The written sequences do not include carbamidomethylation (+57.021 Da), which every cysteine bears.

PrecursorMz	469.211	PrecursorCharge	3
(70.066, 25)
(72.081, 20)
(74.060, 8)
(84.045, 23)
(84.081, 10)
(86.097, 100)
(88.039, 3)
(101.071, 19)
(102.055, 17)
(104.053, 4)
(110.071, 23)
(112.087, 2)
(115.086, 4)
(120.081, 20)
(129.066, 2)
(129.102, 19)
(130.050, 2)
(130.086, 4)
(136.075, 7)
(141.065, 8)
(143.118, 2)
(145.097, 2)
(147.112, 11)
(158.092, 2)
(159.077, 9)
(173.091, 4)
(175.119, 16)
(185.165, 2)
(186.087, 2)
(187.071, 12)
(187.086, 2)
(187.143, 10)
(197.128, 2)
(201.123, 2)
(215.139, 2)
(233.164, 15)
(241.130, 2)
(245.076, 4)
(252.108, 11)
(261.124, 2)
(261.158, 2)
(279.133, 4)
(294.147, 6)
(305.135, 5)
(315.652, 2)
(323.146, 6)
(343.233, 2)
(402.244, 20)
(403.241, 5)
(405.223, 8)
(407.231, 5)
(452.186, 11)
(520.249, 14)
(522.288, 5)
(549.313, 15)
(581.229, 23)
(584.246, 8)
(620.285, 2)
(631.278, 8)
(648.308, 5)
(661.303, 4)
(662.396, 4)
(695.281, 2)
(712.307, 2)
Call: HNAEELQDFM(+15.99)R
How sure: secure, 99%
PTMs: oxidation on M10
Calculated monoisotopic mass: 1404.6092 Da
Backbone bonds with an ion: 7 of 10
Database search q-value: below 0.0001
Source protein: RNA polymerase II-associated protein 3 (Rpap3, Q9D706)
Residues: 16-26
Organism: Mus musculus
Observed mass: 1404.611 Da
Fragment assignments:
- imm. E-H2O, 84.045
- imm. L/I, 86.097
- imm. D, 88.039
- imm. Q, 101.071
- imm. E, 102.055
- imm. M, 104.053
- imm. H, 110.071
- imm. R-NH3, 112.087
- imm. F, 120.081
- y1-NH3, 158.092
- y1, 175.119
- b2, 252.108
- b3-H2O, 305.135
- b3, 323.146
- y3-CH4SO, 405.223
- b4, 452.186
- y4-CH4SO, 520.249
- b5, 581.229
- y4, 584.246
- y5-CH4SO, 648.308
- y5-NH3, 695.281
- y5, 712.307

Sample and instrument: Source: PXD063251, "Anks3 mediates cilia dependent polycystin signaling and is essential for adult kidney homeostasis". Organism: Mus musculus. Recorded for this sample: strain: Pkd1 flox/flox; Pax8rtTA; TetOCre; material: primary kidney cell culture; extract: anti-Anks3 immunoprecipitate, 75 kDa gel band. Protein cleavage by trypsin. Note that the instrument was Q Exactive Plus.